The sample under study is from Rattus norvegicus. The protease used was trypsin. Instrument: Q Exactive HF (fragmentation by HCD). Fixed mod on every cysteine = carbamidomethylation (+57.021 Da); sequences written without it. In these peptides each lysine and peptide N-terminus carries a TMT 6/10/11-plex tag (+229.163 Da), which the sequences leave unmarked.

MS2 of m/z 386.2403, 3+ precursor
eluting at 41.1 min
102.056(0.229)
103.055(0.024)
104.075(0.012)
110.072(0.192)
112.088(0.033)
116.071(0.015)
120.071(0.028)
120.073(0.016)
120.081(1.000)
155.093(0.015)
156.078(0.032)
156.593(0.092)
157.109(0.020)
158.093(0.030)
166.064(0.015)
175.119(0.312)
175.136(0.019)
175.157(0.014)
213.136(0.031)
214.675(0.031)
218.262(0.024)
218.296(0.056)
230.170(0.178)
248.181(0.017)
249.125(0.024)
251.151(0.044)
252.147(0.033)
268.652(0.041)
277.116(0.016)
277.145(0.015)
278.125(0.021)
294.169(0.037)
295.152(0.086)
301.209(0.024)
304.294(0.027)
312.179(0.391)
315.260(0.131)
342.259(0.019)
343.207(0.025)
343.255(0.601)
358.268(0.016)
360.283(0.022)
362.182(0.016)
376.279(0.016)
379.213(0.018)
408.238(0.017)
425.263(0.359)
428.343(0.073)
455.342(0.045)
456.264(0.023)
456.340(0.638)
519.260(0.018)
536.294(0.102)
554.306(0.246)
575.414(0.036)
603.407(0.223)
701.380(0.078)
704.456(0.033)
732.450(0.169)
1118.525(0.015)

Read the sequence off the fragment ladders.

The precursor is at m/z 386.2403, its charge is 3+, and its neutral mass is 1155.699 Da.

y series read C-terminus first; origin at water plus a proton (19.018):
y1 175.119: +156.101 = R
y2 312.179: +137.060 = H
y3 425.263: +113.084 = L/I
y4 554.306: +129.043 = E
y5 701.380: +147.074 = F
Last y ion to whole peptide (MH+): 455.33 = maybe L/I + L/I, after taking off the terminal +229.16

Reading the b ions from the N-terminus, with a proton (1.007) as the start:
b1 343.255: +342.248 = L/I with the terminal +229.16
b2 456.340: +113.085 = L/I
b3 603.407: +147.067 = F
b4 732.450: +129.043 = E
Step from the last b ion to MH+ less water: 406.25 = a gap (residues unknown)

matched_peptide = LIFEIHR; calculated_mass = 1155.697 Da. The mass differences alone cannot distinguish L from I.

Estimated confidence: very strong
Fragment annotation: 175.119 is y1, 312.179 is y2, 156.593 is y2++, 425.263 is y3, 213.136 is y3++, 554.306 is y4, 701.380 is y5, 343.255 is b1, 456.340 is b2, 603.407 is b3, 732.450 is b4, 157.109 is y1-H2O, 158.093 is y1-NH3, 294.169 is y2-H2O, 295.152 is y2-NH3, 408.238 is y3-NH3, 536.294 is y4-H2O, 268.652 is y4-H2O++, 315.260 is a1, 428.343 is a2, 575.414 is a3, 704.456 is a4, 251.151 is internal IH, 102.056 is Imm-E, 110.072 is Imm-H, 112.088 is Imm-R-NH3, 120.081 is Imm-F, 230.170 is tag ion